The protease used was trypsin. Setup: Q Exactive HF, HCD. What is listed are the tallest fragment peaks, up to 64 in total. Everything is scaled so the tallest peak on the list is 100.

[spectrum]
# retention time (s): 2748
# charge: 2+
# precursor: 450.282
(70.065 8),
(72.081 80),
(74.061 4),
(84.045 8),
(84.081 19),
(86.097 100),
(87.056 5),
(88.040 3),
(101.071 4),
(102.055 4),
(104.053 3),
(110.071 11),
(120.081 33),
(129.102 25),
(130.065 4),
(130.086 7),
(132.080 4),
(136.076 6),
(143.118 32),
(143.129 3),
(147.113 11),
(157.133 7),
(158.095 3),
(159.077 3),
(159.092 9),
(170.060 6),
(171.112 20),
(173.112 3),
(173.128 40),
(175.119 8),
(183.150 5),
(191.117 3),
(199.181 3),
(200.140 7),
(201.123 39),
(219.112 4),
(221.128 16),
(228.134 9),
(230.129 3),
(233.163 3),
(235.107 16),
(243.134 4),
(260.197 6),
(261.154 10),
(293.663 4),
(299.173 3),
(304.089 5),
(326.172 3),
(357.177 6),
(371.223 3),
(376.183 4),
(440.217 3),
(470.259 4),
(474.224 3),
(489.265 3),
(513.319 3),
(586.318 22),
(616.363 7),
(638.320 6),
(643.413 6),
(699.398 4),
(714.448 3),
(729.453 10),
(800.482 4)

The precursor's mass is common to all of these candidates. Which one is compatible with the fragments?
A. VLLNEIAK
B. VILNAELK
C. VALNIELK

Final answer: C, VALNIELK. The number of matched b and y ions is 2 for A, 3 for B and 6 for C.

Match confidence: 0.99
Peak labels:
  72.081 imm. V
  84.045 imm. E-18
  84.081 imm. K-17
  86.097 imm. L/I
  87.056 imm. N
  102.055 imm. E
  129.102 y1-18
  130.086 y1-17
  143.118 a2
  147.113 y1
  171.112 b2
  260.197 y2
  299.173 ALN internal
  357.177 NIE internal
  371.223 y3-18
  470.259 LNIE internal
  616.363 y5
  729.453 y6
  800.482 y7